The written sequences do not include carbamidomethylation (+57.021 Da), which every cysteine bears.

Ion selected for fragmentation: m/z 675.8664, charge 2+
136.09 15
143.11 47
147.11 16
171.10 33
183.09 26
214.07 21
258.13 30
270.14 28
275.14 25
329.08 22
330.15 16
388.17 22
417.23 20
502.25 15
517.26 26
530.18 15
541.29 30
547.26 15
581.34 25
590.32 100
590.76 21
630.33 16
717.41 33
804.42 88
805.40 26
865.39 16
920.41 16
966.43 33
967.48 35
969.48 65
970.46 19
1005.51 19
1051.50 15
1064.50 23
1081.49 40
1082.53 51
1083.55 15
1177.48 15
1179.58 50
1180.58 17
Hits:
* GLVNYSSIELQK	99%
Modified residues: none | Molecular formula: C60H99N15O20 | Theoretical neutral mass: 1349.7191 Da | Backbone bonds with an ion: 10 of 11 | Organism: Trichodesmium erythraeum
Labelled peaks:
mz,ion
147.11,y(1)
275.14,y(2)
388.17,y(3)
517.26,y(4)
630.33,y(5)
717.41,y(6)
804.42,y(7)
967.48,y(8)
1081.49,y(9)
541.29,y(9) 2+
1180.58,y(10)
590.76,y(10) 2+
171.10,b(2)
270.14,b(3)
547.26,b(5)
258.13,y(2)-NH3
1064.50,y(9)-NH3
530.18,b(5)-NH3
143.11,a(2)
136.09,imm(Y)
805.40,y(7) iso1

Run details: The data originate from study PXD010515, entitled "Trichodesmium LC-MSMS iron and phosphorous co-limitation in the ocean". Sampled organism(s): Trichodesmium erythraeum IMS101. Conditions of this sample: strain: IMS101. The digest was prepared with trypsin. Instrument used: Orbitrap Fusion. Fragment tolerance: 0.5 m/z.